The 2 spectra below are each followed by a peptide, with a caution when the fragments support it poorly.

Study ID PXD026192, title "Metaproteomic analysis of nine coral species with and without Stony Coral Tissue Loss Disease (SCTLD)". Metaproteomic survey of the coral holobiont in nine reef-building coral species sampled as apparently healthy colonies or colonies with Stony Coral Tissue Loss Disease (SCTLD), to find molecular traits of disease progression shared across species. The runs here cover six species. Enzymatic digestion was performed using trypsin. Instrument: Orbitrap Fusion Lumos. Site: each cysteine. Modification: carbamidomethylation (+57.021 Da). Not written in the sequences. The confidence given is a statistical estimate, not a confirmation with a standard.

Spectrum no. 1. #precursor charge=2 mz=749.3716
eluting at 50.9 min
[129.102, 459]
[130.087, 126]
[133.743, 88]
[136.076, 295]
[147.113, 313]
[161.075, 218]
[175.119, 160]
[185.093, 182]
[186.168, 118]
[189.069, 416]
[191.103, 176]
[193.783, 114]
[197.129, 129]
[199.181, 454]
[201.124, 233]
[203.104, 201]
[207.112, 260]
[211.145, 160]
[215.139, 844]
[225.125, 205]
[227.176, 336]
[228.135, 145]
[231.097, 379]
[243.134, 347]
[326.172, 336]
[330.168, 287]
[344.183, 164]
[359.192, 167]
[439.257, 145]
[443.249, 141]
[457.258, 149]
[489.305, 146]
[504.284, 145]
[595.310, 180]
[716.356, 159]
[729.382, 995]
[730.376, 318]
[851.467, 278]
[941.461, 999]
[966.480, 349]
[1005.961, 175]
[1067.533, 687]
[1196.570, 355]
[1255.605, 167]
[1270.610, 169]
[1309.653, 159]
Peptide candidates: {"GMLETN(deam)FNTLQTK": "strong, 95%"}
Backbone bonds with an ion: 7 of 12; Neutral mass: 1496.729 Da; Residues the ladder does not order: G1-M2, F7-T9, L10-T12
Annotation: y1-18 (129.10) | y1-17 (130.09) | y1 (147.11) | a2 (161.08) | b2 (189.07) | y6-17^2 (344.18) | y3-17 (359.19) | y4 (489.31) | y7 (851.47) | y8 (966.48) | y9 (1067.53) | y10 (1196.57) | y11 (1309.65)

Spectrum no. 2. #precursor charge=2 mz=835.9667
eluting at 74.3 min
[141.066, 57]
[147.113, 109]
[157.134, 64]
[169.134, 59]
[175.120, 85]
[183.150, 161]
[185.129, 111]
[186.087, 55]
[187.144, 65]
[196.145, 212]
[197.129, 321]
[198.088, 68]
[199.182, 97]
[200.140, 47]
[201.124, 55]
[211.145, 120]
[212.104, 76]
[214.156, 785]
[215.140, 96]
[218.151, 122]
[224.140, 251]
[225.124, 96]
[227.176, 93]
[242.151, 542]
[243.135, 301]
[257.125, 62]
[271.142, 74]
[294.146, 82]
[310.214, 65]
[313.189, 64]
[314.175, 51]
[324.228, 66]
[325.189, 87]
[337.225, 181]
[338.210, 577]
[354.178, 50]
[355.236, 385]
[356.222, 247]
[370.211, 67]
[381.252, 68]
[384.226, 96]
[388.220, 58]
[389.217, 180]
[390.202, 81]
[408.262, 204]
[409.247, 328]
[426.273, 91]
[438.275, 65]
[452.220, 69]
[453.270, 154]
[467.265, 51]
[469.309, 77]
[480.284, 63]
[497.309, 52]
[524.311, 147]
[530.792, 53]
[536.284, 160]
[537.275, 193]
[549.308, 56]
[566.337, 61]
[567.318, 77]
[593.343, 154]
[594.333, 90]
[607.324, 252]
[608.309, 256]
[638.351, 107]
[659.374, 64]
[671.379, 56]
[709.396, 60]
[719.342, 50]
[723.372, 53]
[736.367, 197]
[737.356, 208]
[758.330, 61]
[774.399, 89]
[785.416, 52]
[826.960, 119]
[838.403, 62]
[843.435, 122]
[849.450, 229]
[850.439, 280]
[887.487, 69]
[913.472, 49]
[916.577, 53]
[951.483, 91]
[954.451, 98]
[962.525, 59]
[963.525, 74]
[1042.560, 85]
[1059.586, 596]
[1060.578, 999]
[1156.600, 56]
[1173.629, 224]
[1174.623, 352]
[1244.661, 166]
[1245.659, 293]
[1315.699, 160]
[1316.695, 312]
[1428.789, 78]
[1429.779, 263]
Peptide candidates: {"QLLAANPILEAFGN(deam)AK": "weak, 40%", "QLLAANPILEAFGNAK as its M+1 isotope": "weak, 40%", "something else": "very weak, 20%"}
Neutral mass: 1669.919 Da
Annotation (best match): y1 (147.11) | LA-28 internal (157.13) | PI-28 internal (183.15) | LA internal (185.13) | AN internal (186.09) | LL-28 internal (199.18) | y2-18 (200.14) | y2-17 (201.12) | PI internal (211.15) | NP internal (212.10) | a2 (214.16) | LE-28 internal (215.14) | y2 (218.15) | b2-18 (224.14) | b2-17 (225.12) | LL internal (227.18) | b2 (242.15) | LE internal (243.14) | AAN internal (257.13) | LEA internal (314.18) | PIL internal (324.23) | NPI internal (325.19) | b3-18 (337.23) | b3-17 (338.21) | AANP internal (354.18) | b3 (355.24) | ILE internal (356.22) | LAAN internal (370.21) | y4 (390.20) | b4-18 (408.26) | b4-17 (409.25) | b4 (426.27) | NPIL internal (438.28) | b5-17 (480.28) | b5 (497.31) | PILEA internal (524.31) | y10^2 (530.79) | y5 (537.28) | b6-18 (593.34) | b6-17 (594.33) | y6 (608.31) | PILEAF internal (671.38) | y7-18 (719.34) | y7 (737.36) | p-18^2 (826.96) | y8 (850.44) | b9-18 (916.58) | y9 (963.53) | y10-18 (1042.56) | y10 (1060.58) | y11-18 (1156.60) | y11 (1174.62) | y12 (1245.66) | y13 (1316.70) | y14 (1429.78)